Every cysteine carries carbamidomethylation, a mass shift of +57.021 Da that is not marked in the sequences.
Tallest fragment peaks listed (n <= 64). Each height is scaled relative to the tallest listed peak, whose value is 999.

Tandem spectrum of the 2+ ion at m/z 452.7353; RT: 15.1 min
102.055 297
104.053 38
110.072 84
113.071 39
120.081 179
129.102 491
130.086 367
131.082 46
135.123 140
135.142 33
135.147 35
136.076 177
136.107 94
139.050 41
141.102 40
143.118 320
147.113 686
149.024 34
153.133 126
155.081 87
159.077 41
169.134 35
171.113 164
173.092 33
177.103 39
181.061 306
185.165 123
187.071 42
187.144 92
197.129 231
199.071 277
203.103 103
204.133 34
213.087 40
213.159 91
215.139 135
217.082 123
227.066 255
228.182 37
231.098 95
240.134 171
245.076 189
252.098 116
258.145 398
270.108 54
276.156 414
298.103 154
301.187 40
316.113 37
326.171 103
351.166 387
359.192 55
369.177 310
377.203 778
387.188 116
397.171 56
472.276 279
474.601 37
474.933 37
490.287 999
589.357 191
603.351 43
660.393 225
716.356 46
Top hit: EDAVLTEK (confidence 99%)
Modified residues: none; Elemental formula: C38H65N9O16; Mass error: +1.2 ppm; Intensity explained: 69%; Bond coverage: 6 of 7; Protein match: Sulfhydryl oxidase 1 (Qsox1, Q8BND5); Taxon: Mus musculus; Order not shown by the fragments: E1-D2
Peaks accounted for: 102.06 [a1]; 129.10 [y1-H2O]; 130.09 [y1-NH3]; 143.12 [int. AV-CO]; 147.11 [y1]; 159.08 [int. DA-CO]; 171.11 [int. AV]; 185.17 [int. VL-CO]; 187.07 [int. DA]; 187.14 [int. LT-CO]; 197.13 [int. LT-H2O]; 203.10 [int. TE-CO]; 213.09 [int. TE-H2O]; 213.16 [int. VL]; 215.14 [int. LT]; 217.08 [a2]; 227.07 [b2-H2O]; 231.10 [int. TE]; 245.08 [b2]; 258.15 [y2-H2O]; 276.16 [y2]; 298.10 [b3-H2O]; 316.11 [b3]; 359.19 [y3-H2O]; 377.20 [y3]; 397.17 [b4-H2O]; 472.28 [y4-H2O]; 490.29 [y4]; 589.36 [y5]; 660.39 [y6]

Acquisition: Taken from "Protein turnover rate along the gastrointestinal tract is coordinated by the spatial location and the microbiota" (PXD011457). Origin (species): Mus musculus. The study measures protein turnover and expression of intestinal epithelial cell proteins in mice by in vivo stable isotope labelling over time. Five intestinal segments are compared, and germ-free mice are compared with conventionally raised mice. Proteins were subjected to digestion with trypsin. Frag. method: HCD.